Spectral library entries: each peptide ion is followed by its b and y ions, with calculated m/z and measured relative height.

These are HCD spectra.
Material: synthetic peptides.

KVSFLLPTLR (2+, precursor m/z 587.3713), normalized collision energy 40
175.119:22 [y1]
228.171:11 [b2]
288.203:4 [y2]
315.203:3 [b3]
389.251:1 [y3]
462.271:1 [b4]
486.303:37 [y4]
575.355:1 [b5]
599.388:25 [y5]
688.439:1 [b6]
712.472:23 [y6]
859.540:17 [y7]
946.572:100 [y8]
1045.641:25 [y9]

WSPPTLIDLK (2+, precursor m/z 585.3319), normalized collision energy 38
147.113:37 [y1]
260.197:100 [y2]
274.119:12 [b2]
375.224:20 [y3]
400.250:25 [y7^2]
448.776:41 [y8^2]
488.308:15 [y4]
601.392:16 [y5]
702.440:23 [y6]
799.492:73 [y7]
896.545:58 [y8]
983.577:7 [y9]

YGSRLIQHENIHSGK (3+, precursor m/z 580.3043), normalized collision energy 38
147.113:39 [y1]
204.134:44 [y2]
221.092:6 [b2]
289.158:5 [b5^2]
291.166:66 [y3]
409.730:5 [b7^2]
428.225:38 [y4]
461.230:12 [y8^2]
478.259:23 [b8^2]
541.309:7 [y5]
542.780:39 [b9^2]
577.309:27 [b5]
599.802:100 [b10^2]
655.352:26 [y6]
656.344:27 [b11^2]
690.393:44 [b6]
724.873:14 [b12^2]
759.910:6 [y13^2]
768.389:4 [b13^2]
784.395:29 [y7]
788.421:14 [y14^2]
796.900:3 [b14^2]
818.452:97 [b7]
921.454:21 [y8]
955.511:9 [b8]
1049.512:4 [y9]
1084.553:5 [b9]
1198.596:8 [b10]
1311.680:5 [b11]

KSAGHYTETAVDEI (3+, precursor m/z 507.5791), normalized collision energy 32
132.102:100 [y1]
216.134:2 [b2]
261.145:3 [y2]
287.171:2 [b3]
322.661:1 [b6^2]
344.193:2 [b4]
373.185:5 [b7^2]
376.171:4 [y3]
437.706:14 [b8^2]
481.252:14 [b5]
488.230:53 [b9^2]
523.749:98 [b10^2]
630.796:39 [b12^2]
644.315:9 [b6]
695.318:4 [b13^2]
745.363:5 [b7]
874.405:7 [b8]
975.453:5 [b9]
1046.490:21 [b10]
1145.559:3 [b11]
1260.585:3 [b12]

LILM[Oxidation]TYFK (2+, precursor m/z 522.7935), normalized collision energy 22
147.113:3 [y1]
227.175:40 [b2]
294.181:3 [y2]
340.259:3 [b3]
409.709:15 [y6^2]
457.245:2 [y3]
466.252:4 [y7^2]
487.295:2 [b4]
558.292:4 [y4]
588.343:1 [b5]
705.328:11 [y5]
751.406:1 [b6]
818.412:100 [y6]
898.474:1 [b7]
931.496:8 [y7]

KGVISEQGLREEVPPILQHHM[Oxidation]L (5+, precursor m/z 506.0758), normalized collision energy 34
132.102:24 [y1]
185.090:1 [y4^3]
186.124:5 [b2]
243.158:2 [b5^2]
277.131:2 [y4^2]
279.137:14 [y2]
285.192:41 [b3]
307.679:2 [b6^2]
341.160:2 [y5^2]
367.867:17 [y9^3]
397.703:13 [y6^2]
398.276:67 [b4]
400.219:2 [b8^2]
416.196:25 [y3]
454.245:6 [y7^2]
485.308:28 [b5]
502.771:39 [y8^2]
534.812:2 [b10^2]
551.297:100 [y9^2]
553.255:18 [y4]
576.647:2 [y14^3]
578.325:2 [b16^3]
595.654:21 [y15^3]
599.333:8 [b11^2]
614.351:22 [b6]
638.340:7 [y16^3]
663.854:48 [b12^2]
665.353:3 [y11^2]
681.314:9 [y5]
704.392:3 [b19^3]
794.398:22 [y6]
799.431:2 [b8]
810.441:2 [b15^2]
907.482:8 [y7]
1004.535:17 [y8]
1101.587:5 [y9]

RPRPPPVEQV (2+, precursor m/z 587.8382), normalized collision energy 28
246.145:17 [y2]
254.161:43 [b2]
375.187:9 [y3]
400.748:24 [b7^2]
410.262:51 [b3]
465.269:100 [b8^2]
529.299:88 [b9^2]
765.414:84 [y7]
921.515:41 [y8]
1018.568:71 [y9]

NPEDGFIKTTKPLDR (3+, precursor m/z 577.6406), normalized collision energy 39
175.119:51 [y1]
212.103:7 [b2]
250.645:12 [y4^2]
290.146:4 [y2]
314.692:4 [y5^2]
341.146:3 [b3]
403.230:9 [y3]
415.740:7 [y7^2]
479.788:12 [y8^2]
500.283:100 [y4]
536.330:7 [y9^2]
609.864:4 [y10^2]
628.378:14 [y5]
638.375:16 [y11^2]
695.888:18 [y12^2]
729.425:21 [y6]
760.409:16 [y13^2]
808.936:4 [y14^2]
830.473:35 [y7]
958.568:17 [y8]
1071.652:3 [y9]